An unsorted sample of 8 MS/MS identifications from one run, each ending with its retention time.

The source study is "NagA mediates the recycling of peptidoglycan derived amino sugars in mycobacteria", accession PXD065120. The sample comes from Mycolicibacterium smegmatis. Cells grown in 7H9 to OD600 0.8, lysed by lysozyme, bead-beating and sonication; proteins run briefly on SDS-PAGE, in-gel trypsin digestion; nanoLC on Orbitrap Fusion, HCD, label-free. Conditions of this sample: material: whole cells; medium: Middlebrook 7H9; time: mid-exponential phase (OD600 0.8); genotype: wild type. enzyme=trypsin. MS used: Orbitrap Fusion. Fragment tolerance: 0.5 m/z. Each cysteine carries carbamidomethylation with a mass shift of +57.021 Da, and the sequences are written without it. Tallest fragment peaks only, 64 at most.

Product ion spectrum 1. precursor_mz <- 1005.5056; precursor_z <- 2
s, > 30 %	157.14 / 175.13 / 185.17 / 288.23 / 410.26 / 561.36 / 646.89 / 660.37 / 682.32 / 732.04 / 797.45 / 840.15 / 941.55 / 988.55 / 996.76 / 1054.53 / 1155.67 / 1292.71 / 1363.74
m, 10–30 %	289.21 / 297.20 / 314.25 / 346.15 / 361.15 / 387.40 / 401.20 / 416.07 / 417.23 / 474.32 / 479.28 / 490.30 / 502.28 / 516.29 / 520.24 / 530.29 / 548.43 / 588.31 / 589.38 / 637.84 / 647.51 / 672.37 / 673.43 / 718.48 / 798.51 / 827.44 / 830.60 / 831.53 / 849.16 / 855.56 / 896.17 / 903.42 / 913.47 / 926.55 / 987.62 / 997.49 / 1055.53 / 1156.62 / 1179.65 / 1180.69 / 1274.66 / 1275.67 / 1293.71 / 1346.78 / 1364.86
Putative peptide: ALESFVAHTQEHVSGEIR, near certain, 99%
Fragment matches:
y10+: 1155.67
y12+: 1363.74
p-H2O++: 996.76
y2+: 288.23
y11+: 1292.71
y5+: 561.36
y11++: 646.89
y12++: 682.32
y1+: 175.13
y7+: 797.45
y9+: 1054.53
y13++: 732.04
b2+: 185.17
y6+: 660.37
a2+ or y1-H2O+: 157.14
b5-H2O+: 530.29
b4+: 401.20
y3+: 417.23
y8+: 926.55
y15++: 849.16
b6+: 647.51
b3+: 314.25
b8+: 855.56
a5+: 520.24
y11-NH3+: 1275.67
y11+ isotope: 1293.71
y4+: 474.32
y12+ isotope: 1364.86
y16++: 913.47
y7+ isotope: 798.51
a8+: 827.44
y10+ isotope: 1156.62
b7+: 718.48
b3-NH3+: 297.20
y9+ isotope: 1055.53
y11-H2O+: 1274.66
b5+: 548.43
Retention time: 43.0 min

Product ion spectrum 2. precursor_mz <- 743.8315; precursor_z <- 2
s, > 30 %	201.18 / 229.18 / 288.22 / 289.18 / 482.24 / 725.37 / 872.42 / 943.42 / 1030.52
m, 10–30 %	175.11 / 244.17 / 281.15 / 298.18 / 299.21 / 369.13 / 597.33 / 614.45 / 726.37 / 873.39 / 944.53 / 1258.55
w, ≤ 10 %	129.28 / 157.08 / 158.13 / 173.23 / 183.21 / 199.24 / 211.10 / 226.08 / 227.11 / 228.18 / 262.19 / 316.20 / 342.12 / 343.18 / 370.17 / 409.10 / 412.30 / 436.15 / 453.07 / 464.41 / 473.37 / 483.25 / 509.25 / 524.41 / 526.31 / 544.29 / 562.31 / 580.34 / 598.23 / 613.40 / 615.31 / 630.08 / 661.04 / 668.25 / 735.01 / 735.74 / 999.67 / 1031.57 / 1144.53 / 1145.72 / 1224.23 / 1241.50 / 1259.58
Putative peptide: VENNSAFGADGYSR, near certain, 99%
Fragment matches:
y7+: 725.37
y4+: 482.24
y8+: 872.42
y9+: 943.42
a2+: 201.18
b2+: 229.18
y10+: 1030.52
y5+ or b6-H2O+: 597.33
y7+ isotope: 726.37
y12+: 1258.55
y9+ isotope: 944.53
y1+: 175.11
y2-H2O+: 244.17
y11+: 1144.53
y2+: 262.19
y4+ isotope: 483.25
y10+ isotope: 1031.57
y12+ isotope: 1259.58
p-H2O++: 735.01
y5-NH3+: 580.34
b3+: 343.18
y12-NH3+: 1241.50
b6+: 615.31
b2-H2O+: 211.10
y11+ isotope: 1145.72
y1-NH3+: 158.13
b5-H2O+: 526.31
y6+: 668.25
b5+: 544.29
y1-H2O+: 157.08
Retention time: 33.2 min

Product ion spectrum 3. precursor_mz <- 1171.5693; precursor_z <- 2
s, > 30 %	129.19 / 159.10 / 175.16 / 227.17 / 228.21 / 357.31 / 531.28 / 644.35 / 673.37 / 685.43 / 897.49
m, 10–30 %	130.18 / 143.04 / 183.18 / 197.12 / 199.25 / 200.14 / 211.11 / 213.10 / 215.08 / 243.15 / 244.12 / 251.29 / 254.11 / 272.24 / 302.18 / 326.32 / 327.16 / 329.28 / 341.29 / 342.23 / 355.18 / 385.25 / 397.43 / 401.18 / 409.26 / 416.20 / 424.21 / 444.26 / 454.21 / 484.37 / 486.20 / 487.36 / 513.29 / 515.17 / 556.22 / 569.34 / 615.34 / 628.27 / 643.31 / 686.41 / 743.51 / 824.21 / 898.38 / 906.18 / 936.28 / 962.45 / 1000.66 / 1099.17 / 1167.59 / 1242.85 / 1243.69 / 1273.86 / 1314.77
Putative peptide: AVWSALNDGNFHELDWALQR, near certain, 99%
Fragment matches:
y5+: 673.37
b9-NH3+: 897.49
immonium W: 159.10
b3+: 357.31
y1+: 175.16
b4+: 444.26
b6+: 628.27
y3+ or a4+: 416.20
a2+: 143.04
y10+: 1314.77
a3+: 329.28
b5+: 515.17
y9+: 1167.59
y12++: 743.51
b9-NH3+ isotope: 898.38
Retention time: 100.5 min

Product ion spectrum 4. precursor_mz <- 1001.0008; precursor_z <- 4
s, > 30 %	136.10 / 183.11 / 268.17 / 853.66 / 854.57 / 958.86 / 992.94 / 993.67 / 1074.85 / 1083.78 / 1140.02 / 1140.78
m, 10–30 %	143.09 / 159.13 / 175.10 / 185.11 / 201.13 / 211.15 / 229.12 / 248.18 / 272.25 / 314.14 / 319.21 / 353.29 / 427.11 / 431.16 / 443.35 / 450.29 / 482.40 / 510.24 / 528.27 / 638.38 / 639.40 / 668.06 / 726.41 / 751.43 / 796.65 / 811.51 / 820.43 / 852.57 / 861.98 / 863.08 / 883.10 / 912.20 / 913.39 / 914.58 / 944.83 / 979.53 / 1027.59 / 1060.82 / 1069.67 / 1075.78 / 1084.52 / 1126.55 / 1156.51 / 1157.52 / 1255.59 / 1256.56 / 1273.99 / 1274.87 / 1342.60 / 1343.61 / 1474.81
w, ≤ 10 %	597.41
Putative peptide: RGVPIDLVTDQTSAHDPLSYLPIGISVEDWEDYATK, near certain, 98%
Fragment matches:
b16++: 853.66
b20-H2O++: 1074.85
immonium Y: 136.10
b20++: 1083.78
b21++: 1140.02
b18++: 958.86
y9+: 1156.51
b6+: 638.38
y9+ isotope: 1157.52
y29+++: 1084.52
immonium W: 159.13
y8+: 1027.59
y3+: 319.21
y11+: 1342.60
y6+: 726.41
y11+ isotope: 1343.61
b24++: 1273.99
y15++: 861.98
y4+: 482.40
y10+: 1255.59
y2+: 248.18
y10+ isotope: 1256.56
b6+ isotope: 639.40
b7+: 751.43
y5+: 597.41
Retention time: 105.5 min

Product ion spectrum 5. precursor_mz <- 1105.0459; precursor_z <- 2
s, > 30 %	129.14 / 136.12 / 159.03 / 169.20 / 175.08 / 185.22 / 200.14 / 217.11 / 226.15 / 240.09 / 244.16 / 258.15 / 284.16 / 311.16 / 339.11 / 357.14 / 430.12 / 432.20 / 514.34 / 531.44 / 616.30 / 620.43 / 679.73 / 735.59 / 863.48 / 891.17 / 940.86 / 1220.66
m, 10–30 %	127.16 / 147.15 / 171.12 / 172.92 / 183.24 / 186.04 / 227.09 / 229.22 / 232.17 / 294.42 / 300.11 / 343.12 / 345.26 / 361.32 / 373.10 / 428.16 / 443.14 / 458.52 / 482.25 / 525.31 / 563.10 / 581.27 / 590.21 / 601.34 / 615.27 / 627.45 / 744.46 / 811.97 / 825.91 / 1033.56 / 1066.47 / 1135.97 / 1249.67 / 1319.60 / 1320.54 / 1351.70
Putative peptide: EQVAGPFEMDFTLTEAAKPK, near certain, 99%
Fragment matches:
b2+: 258.15
y1-H2O+: 129.14
b3-H2O+: 339.11
b3+: 357.14
b2-H2O+: 240.09
y2+: 244.16
y5+: 514.34
y2-H2O+: 226.15
y11+: 1220.66
b4+: 428.16
y1+: 147.15
y4+: 443.14
y7+: 744.46
y12+: 1351.70
Retention time: 83.7 min

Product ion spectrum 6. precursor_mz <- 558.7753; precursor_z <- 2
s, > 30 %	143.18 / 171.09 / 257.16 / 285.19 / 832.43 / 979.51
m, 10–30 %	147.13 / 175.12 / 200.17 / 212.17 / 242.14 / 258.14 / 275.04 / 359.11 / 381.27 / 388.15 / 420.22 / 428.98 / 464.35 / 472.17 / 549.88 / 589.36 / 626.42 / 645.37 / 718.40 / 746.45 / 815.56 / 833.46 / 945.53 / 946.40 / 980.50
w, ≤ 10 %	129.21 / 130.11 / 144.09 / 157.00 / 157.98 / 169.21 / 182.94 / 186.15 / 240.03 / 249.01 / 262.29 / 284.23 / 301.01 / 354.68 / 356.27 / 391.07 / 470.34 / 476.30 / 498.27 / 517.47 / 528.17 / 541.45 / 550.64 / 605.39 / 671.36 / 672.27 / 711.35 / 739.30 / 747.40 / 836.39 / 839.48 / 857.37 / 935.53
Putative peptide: HFNELATER, near certain, 99%
Fragment matches:
y7+: 832.43
y8+: 979.51
a2+: 257.16
b2+: 285.19
y1+: 175.12
y8+ isotope: 980.50
y7+ isotope: 833.46
p-H2O++: 549.88
y5+: 589.36
b3-H2O+: 381.27
y6+: 718.40
b4+: 528.17
y4+: 476.30
Retention time: 24.8 min

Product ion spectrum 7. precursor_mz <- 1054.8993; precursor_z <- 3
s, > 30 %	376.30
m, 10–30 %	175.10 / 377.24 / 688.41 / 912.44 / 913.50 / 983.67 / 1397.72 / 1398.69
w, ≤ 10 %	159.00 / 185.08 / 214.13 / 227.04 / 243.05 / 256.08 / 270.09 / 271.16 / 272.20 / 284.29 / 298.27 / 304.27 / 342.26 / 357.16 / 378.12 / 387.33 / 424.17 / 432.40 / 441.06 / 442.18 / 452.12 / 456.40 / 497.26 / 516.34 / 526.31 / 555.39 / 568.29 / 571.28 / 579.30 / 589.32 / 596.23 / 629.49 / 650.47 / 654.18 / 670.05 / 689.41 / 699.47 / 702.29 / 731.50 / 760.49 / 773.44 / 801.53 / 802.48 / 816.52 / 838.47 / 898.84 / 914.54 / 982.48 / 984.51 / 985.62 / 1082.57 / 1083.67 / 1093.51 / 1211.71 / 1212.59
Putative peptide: LALAGEFVPDAVNVGGGVVGEEVAPWLELVR, near certain, 99%
Fragment matches:
y7+: 912.44
y7+ isotope: 913.50
y8+: 983.67
y12+: 1397.72
y1+: 175.10
y12+ isotope: 1398.69
y8+ isotope: 984.51
b8+: 801.53
y4+: 516.34
y9+: 1082.57
b7+: 702.29
y10+: 1211.71
b2+: 185.08
y5+: 629.49
y3+: 387.33
y9+ isotope: 1083.67
a8+: 773.44
b3+: 298.27
immonium W: 159.00
b6+: 555.39
y10+ isotope: 1212.59
Retention time: 112.2 min

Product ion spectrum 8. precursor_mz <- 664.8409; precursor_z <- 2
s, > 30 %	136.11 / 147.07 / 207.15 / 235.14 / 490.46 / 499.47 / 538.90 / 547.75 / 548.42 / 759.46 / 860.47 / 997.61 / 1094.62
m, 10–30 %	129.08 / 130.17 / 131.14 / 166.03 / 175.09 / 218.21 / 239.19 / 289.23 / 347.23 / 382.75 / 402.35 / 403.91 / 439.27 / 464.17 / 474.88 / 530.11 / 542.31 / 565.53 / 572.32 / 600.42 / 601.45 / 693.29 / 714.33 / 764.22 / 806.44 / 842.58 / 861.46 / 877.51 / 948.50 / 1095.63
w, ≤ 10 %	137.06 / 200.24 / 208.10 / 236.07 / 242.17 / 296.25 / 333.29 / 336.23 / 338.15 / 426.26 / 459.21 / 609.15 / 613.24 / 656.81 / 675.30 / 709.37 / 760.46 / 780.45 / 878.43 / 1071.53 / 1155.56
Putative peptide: AYPHTGHYIAAK, near certain, 99%
Fragment matches:
b2+: 235.14
y10++: 547.75
a2+: 207.15
y8+: 860.47
immonium Y: 136.11
y9++: 499.47
y9-H2O++: 490.46
y1+: 147.07
y10+: 1094.62
y7+: 759.46
y9+: 997.61
y1-H2O+: 129.08
y2+: 218.21
y3+: 289.23
y4+: 402.35
y8+ isotope: 861.46
y10+ isotope: 1095.63
a5+: 542.31
b7++: 382.75
y7+ isotope: 760.46
y2-H2O+: 200.24
Retention time: 22.1 min